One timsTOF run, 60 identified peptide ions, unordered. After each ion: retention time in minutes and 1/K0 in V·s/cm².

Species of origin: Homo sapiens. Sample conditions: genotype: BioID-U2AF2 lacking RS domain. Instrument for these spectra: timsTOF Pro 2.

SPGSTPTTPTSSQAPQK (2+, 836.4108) RT 28.6 min; 1/K0 = 1.063
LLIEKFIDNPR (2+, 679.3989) RT 68.2 min; 1/K0 = 1.060
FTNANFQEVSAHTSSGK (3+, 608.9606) RT 43.0 min; 1/K0 = 0.918
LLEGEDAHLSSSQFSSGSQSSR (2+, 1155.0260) RT 52.5 min; 1/K0 = 1.253
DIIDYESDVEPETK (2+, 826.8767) RT 64.8 min; 1/K0 = 1.064
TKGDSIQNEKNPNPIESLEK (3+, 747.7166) RT 46.6 min; 1/K0 = 0.938
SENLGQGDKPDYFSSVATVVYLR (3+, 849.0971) RT 82.7 min; 1/K0 = 0.993
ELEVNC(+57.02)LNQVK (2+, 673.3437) RT 55.5 min; 1/K0 = 1.007
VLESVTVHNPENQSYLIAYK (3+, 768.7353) RT 66.3 min; 1/K0 = 1.018
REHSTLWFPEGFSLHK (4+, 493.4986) RT 66.2 min; 1/K0 = 0.832
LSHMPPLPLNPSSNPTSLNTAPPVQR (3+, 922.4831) RT 73.9 min; 1/K0 = 1.028
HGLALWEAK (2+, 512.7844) RT 51.4 min; 1/K0 = 0.896
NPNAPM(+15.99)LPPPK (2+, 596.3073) RT 40.7 min; 1/K0 = 0.945
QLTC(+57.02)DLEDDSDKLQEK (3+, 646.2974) RT 51.5 min; 1/K0 = 0.931
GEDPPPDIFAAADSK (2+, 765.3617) RT 63.8 min; 1/K0 = 1.021
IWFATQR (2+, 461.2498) RT 55.8 min; 1/K0 = 0.831
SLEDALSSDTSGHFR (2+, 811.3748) RT 58.3 min; 1/K0 = 1.126
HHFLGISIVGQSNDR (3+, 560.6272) RT 56.5 min; 1/K0 = 0.914
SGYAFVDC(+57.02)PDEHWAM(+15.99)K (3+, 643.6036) RT 59.4 min; 1/K0 = 0.911
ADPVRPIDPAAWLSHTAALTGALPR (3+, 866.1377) RT 92.3 min; 1/K0 = 1.040
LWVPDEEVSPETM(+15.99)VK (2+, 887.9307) RT 69.7 min; 1/K0 = 1.112
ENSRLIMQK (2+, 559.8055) RT 66.3 min; 1/K0 = 0.926
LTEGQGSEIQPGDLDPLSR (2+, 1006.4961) RT 70.8 min; 1/K0 = 1.190
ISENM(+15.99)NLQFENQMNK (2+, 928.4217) RT 54.2 min; 1/K0 = 1.116
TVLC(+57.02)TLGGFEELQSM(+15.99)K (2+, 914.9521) RT 76.7 min; 1/K0 = 1.134
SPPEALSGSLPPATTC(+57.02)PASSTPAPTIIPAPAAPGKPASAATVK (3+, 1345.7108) RT 77.0 min; 1/K0 = 1.221
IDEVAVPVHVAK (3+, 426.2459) RT 52.1 min; 1/K0 = 0.795
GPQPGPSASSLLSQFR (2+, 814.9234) RT 74.2 min; 1/K0 = 1.070
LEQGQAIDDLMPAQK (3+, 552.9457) RT 63.2 min; 1/K0 = 0.857
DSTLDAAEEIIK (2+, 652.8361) RT 72.7 min; 1/K0 = 0.973
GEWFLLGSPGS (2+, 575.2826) RT 93.2 min; 1/K0 = 0.884
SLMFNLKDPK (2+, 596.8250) RT 55.0 min; 1/K0 = 0.983
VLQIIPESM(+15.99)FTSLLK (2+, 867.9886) RT 94.5 min; 1/K0 = 1.115
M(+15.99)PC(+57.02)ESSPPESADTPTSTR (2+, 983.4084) RT 33.6 min; 1/K0 = 1.119
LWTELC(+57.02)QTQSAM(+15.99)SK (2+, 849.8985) RT 56.1 min; 1/K0 = 1.112
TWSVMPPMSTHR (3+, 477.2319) RT 58.4 min; 1/K0 = 0.835
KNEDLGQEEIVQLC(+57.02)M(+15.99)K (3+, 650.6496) RT 57.4 min; 1/K0 = 0.931
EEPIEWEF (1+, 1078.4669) RT 88.1 min; 1/K0 = 1.396
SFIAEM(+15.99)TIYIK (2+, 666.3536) RT 69.0 min; 1/K0 = 0.991
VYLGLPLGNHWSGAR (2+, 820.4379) RT 72.4 min; 1/K0 = 1.109
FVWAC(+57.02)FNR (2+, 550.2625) RT 67.2 min; 1/K0 = 0.894
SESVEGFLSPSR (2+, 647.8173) RT 60.2 min; 1/K0 = 0.950
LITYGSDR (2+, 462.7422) RT 37.6 min; 1/K0 = 0.850
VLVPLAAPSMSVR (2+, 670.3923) RT 75.0 min; 1/K0 = 0.994
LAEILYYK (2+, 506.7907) RT 61.2 min; 1/K0 = 0.872
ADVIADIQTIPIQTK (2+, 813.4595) RT 77.9 min; 1/K0 = 1.092
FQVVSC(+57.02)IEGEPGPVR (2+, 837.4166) RT 66.1 min; 1/K0 = 1.080
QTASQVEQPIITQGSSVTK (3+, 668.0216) RT 54.4 min; 1/K0 = 0.964
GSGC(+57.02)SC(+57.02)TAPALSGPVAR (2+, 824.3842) RT 45.7 min; 1/K0 = 1.073
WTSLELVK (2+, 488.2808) RT 62.4 min; 1/K0 = 0.855
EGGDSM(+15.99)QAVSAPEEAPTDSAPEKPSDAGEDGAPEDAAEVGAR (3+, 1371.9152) RT 55.8 min; 1/K0 = 1.189
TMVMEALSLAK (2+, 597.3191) RT 74.7 min; 1/K0 = 0.940
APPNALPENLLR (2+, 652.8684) RT 66.9 min; 1/K0 = 0.985
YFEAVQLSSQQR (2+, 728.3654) RT 56.7 min; 1/K0 = 1.020
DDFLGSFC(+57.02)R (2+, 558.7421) RT 68.8 min; 1/K0 = 0.889
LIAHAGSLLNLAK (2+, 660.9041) RT 61.3 min; 1/K0 = 1.028
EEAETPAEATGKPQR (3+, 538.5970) RT 27.6 min; 1/K0 = 0.882
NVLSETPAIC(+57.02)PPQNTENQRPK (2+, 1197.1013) RT 55.4 min; 1/K0 = 1.276
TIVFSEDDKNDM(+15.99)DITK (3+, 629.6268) RT 50.4 min; 1/K0 = 0.884
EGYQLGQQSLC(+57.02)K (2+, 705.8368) RT 47.4 min; 1/K0 = 1.007